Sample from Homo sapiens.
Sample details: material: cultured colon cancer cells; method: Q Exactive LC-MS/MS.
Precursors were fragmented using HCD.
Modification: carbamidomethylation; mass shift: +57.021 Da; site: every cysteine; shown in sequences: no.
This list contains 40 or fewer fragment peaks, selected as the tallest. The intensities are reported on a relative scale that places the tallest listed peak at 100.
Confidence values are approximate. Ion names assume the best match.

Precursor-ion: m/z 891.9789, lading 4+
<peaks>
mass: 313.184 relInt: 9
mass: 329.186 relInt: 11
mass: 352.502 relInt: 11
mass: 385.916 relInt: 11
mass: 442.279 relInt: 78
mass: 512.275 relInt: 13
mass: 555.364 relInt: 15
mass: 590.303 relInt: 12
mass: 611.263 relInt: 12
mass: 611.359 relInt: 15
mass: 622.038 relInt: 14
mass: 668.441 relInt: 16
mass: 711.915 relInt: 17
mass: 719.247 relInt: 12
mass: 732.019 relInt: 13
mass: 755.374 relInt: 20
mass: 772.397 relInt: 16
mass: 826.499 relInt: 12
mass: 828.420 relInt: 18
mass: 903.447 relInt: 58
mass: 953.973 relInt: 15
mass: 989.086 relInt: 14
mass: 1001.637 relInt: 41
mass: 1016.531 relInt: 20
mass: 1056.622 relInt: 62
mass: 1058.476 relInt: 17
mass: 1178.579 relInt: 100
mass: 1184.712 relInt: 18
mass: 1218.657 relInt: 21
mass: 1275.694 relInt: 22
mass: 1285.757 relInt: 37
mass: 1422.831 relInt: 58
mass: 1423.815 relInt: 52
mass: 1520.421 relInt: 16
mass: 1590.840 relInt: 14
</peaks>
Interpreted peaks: 442.279 = y4; 555.364 = y5; 668.441 = y6; 1056.622 = y9; 1184.712 = y10; 1285.757 = y11; 1422.831 = y12; 711.915 = y12++; 622.038 = y16+++; 989.086 = y17++; 1218.657 = y22++; 772.397 = b7; 903.447 = b8; 1016.531 = b9; 755.374 = b7-NH3
Proposed sequence: FKDGPLNMILDDGGDLTNLIHTKYPQLLPGIR
Confidence: 90%
Also possible: none found
Precursor error: +1.5 ppm
Cleavages seen: 13 of 31
Neutral mass: 3563.886 Da